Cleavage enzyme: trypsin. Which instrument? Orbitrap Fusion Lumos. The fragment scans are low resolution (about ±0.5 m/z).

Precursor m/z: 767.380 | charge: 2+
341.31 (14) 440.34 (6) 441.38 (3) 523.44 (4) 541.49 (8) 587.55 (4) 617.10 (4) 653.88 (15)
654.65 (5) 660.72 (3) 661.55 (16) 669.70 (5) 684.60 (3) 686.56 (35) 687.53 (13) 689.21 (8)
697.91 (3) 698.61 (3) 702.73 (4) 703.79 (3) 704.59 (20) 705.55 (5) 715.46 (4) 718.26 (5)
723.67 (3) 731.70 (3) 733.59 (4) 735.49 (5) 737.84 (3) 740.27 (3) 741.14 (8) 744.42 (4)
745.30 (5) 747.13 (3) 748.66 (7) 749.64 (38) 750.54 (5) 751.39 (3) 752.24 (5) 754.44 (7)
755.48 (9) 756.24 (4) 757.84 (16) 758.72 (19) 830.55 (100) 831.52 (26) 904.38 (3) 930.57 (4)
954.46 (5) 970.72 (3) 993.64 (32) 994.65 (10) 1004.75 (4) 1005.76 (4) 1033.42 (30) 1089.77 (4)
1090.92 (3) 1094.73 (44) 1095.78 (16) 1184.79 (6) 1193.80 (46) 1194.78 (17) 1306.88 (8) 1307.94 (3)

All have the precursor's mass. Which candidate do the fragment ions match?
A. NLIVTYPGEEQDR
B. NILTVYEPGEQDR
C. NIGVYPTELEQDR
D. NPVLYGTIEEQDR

A, NLIVTYPGEEQDR. Matches (b and y ions) = 11 for A, 9 for B, 4 for C and 3 for D.

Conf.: confident
Peak labels:
* 830.55 = y7
* 1193.80 = y10
* 1094.73 = y9
* 686.56 = b6-H2O
* 993.64 = y8
* 831.52 = y7+i
* 704.59 = b6
* 758.72 = prec-H2O^2
* 1194.78 = y10+i
* 1095.78 = y9+i
* 653.88 = y11^2
* 341.31 = b3
* 994.65 = y8+i
* 541.49 = b5
* 1306.88 = y11
* 440.34 = b4
* 705.55 = b6+i
* 733.59 = y6
* 523.44 = b5-H2O
* 715.46 = y6-H2O
* 970.72 = b9-NH3
* 1307.94 = y11+i